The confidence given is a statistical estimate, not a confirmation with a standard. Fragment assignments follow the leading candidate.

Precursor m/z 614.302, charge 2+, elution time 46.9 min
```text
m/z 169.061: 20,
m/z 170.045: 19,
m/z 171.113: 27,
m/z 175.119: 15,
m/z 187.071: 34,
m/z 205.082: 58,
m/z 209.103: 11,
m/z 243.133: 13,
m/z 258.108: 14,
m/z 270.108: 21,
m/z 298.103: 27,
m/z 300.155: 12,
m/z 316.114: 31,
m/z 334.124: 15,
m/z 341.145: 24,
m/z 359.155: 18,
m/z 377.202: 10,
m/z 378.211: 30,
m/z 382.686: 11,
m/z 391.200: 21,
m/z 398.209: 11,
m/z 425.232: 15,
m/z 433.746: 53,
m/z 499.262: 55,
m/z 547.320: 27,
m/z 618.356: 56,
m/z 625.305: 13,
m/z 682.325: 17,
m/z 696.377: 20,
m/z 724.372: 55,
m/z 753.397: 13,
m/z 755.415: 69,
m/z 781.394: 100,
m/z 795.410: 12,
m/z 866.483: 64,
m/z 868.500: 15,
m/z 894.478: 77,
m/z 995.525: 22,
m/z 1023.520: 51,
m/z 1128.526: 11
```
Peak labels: 205.082 -> y2 +GE; 334.124 -> y3 +E; 1128.526 -> y11; 499.262 -> b5; 724.372 -> b7 +PQ; 781.394 -> b8 +G; 391.200 -> b8++; 894.478 -> b9 +L; 1023.520 -> b10 +E; 187.071 -> y2-H2O; 316.114 -> y3-H2O; 382.686 -> b8-NH3++; 696.377 -> a7; 753.397 -> a8; 866.483 -> a9; 995.525 -> a10; 171.113 -> GL internal; 243.133 -> LE internal; 300.155 -> GLE internal; 341.145 -> DPQ internal
Assignment: VGARDPQGLEGE
How sure: 99%
Mods: none
Formula: C50H82N16O20
Calculated monoisotopic mass: 1226.5891 Da
Explained intensity: 60%
Bonds covered: 6 of 11
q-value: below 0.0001
Protein match: Serine protease (HW564_07770, A0A850LGB0)
Organism: Ruegeria pomeroyi
Measured neutral mass: 1226.589 Da
Looks chimeric with: AGETIHATALSR (2+, m/z 613.83): 175.119 -> y1; 258.108 -> b3; 359.155 -> b4; 547.320 -> y5; 618.356 -> y6; 755.415 -> y7; 868.500 -> y8

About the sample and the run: Species listed for the study: Alteromonas macleodii and Ruegeria pomeroyi DSS-3. Recorded for this sample: strain: DSS-3; material: cells; medium: acetate. Proteolytic enzyme: trypsin. The measurements were made on Orbitrap Fusion.